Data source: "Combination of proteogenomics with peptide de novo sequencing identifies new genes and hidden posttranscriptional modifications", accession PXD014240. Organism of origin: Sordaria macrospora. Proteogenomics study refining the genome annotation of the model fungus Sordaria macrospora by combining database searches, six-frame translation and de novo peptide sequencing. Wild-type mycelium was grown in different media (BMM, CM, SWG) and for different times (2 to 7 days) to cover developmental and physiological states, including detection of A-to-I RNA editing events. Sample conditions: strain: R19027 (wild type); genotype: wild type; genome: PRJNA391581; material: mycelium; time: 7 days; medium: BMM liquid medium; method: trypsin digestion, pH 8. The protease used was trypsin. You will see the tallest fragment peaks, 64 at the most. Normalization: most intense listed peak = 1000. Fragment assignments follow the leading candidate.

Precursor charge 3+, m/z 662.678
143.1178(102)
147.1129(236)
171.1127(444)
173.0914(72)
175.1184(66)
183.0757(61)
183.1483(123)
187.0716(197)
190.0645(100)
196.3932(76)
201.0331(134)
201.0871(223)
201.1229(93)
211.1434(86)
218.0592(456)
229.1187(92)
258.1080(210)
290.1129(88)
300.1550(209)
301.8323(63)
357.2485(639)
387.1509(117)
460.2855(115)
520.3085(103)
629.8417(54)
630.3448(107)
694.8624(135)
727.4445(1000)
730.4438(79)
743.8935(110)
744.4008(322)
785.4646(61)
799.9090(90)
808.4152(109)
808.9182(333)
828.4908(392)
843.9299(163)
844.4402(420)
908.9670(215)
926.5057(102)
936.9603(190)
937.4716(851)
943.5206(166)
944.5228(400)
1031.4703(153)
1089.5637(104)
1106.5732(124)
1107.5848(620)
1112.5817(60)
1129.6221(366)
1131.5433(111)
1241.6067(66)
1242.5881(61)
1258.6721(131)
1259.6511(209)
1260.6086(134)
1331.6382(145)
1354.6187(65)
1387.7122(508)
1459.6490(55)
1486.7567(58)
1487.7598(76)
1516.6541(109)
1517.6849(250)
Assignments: y1+ 147.1129, y3+ 357.2485, y4+ 520.3085, y6+ 730.4438, y10+ 1129.6221, y11+ 1258.6721, y11++ 629.8417, y12+ 1387.7122, y13+ 1486.7567, y13++ 743.8935, y14++ 808.4152, y15++ 843.9299, y17++ 936.9603, b2+ 171.1127, b3+ 300.1550, y10-NH3+ 1112.5817, y14-NH3++ 799.9090, a2+ 143.1178, int GEA 258.1080, int GEAE 387.1509, y13+ M+1 1487.7598
Match: IGEAEVEEGGERPLYPIK
ID confidence: 0.99
PTMs: none
Theoretical neutral mass: 1985.0106 Da
Explained intensity: 32%
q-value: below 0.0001
Source protein: peptidylprolyl isomerase (SMACR_06241, A0A8S8ZSM9)
Measured neutral mass: 1985.012 Da
Likely co-fragmented peptide: GC[Carbamidomethyl]YDTPGLTIAR, charge 2, m/z 662.32; its peaks: y1+ 175.1184, b2+ 218.0592, y4+ 460.2855, y7+ 727.4445, y8+ 828.4908, y9+ 943.5206, y10+ 1106.5732